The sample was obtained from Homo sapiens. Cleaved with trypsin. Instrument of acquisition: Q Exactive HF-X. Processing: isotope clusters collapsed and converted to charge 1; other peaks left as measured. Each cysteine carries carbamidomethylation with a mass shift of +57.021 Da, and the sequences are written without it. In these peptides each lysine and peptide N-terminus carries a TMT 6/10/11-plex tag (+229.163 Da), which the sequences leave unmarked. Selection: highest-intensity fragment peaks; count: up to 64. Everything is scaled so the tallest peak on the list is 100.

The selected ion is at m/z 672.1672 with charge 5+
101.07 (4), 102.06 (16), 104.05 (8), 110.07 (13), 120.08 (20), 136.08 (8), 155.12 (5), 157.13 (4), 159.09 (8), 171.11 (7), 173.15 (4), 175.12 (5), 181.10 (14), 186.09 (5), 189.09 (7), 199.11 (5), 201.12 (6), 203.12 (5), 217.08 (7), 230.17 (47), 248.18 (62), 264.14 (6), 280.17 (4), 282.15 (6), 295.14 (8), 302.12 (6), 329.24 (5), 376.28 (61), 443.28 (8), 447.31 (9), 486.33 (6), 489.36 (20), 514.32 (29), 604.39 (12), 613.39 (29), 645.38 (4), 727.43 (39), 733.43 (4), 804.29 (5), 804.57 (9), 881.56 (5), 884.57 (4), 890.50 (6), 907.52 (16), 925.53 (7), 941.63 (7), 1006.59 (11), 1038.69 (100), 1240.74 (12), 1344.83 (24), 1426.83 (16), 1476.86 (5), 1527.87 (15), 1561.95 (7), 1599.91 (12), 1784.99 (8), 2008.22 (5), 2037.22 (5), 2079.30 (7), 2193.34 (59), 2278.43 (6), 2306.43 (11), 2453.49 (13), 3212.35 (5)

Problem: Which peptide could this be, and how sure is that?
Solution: VNAVNPTVVMTSMGQATWSDPHKAK - 99%

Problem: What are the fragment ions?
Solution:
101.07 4 imm Q
102.06 16 unknown
104.05 8 imm M
110.07 13 imm H
120.08 20 unknown
136.08 8 unknown
155.12 5 unknown
157.13 4 unknown
159.09 8 imm W
171.11 7 internal-AV
173.15 4 unknown
175.12 5 unknown
181.10 14 internal-PT-H2O
186.09 5 internal-NA
189.09 7 internal-TS
199.11 5 internal-PT
201.12 6 internal-TV
203.12 5 unknown
217.08 7 unknown
230.17 47 whole tag
248.18 62 unknown
264.14 6 unknown
280.17 4 unknown
282.15 6 unknown
295.14 8 unknown
302.12 6 unknown
329.24 5 b(1)+
376.28 61 y(1)+
443.28 8 b(2)+
447.31 9 y(2)+
486.33 6 a(3)+
489.36 20 unknown
514.32 29 b(3)+
604.39 12 unknown
613.39 29 b(4)+
645.38 4 unknown
727.43 39 b(5)+
733.43 4 unknown
804.29 5 unknown
804.57 9 y(3)+
881.56 5 unknown
884.57 4 unknown
890.50 6 unknown
907.52 16 b(7)-H2O+
925.53 7 b(7)+
941.63 7 y(4)+
1006.59 11 b(8)-H2O+
1038.69 100 y(5)+
1240.74 12 y(7)+
1344.83 24 unknown
1426.83 16 y(8)+
1476.86 5 unknown
1527.87 15 y(9)+
1561.95 7 unknown
1599.91 12 unknown
1784.99 8 unknown
2008.22 5 unknown
2037.22 5 unknown
2079.30 7 unknown
2193.34 59 unknown
2278.43 6 unknown
2306.43 11 unknown
2453.49 13 unknown
3212.35 5 unknown